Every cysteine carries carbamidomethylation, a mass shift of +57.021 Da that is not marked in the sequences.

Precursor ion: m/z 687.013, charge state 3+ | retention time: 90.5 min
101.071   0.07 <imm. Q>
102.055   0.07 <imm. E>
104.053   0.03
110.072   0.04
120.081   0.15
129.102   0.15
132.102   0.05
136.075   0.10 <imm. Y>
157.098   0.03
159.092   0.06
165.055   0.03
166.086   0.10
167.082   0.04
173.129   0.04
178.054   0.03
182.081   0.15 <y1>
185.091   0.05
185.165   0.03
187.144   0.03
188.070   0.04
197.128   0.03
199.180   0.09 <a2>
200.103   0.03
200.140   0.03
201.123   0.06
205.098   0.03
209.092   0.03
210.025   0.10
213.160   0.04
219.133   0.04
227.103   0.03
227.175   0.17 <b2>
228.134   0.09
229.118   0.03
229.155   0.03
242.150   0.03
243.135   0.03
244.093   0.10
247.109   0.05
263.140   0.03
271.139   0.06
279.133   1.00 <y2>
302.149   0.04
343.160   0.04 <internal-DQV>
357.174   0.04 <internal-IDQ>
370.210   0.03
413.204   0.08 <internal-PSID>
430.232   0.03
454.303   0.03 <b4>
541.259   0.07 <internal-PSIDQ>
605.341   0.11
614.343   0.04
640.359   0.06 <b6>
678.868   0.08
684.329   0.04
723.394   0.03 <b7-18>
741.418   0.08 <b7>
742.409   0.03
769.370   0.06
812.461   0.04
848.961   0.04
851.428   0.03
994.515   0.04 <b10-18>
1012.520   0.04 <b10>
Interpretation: ILVQADTPSSPSIDQVEPY (very likely)
Cleavages seen: 7 of 18
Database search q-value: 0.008
Protein match: Neural cell adhesion molecule 1 (NCAM1, P13591)
Location: 503-521
Precursor neutral mass: 2058.017 Da

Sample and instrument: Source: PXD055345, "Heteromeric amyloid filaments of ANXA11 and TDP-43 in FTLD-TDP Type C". Sample source (organism): Homo sapiens. Conditions of this sample: material: prefrontal cortex, sarkosyl-insoluble filament extract; clinical group: FTLD-TDP type C; extract: sarkosyl-insoluble, chymotrypsin digest; fraction: 2. Digestion: chymotrypsin. Instrument and fragmentation method: Q Exactive Plus, HCD.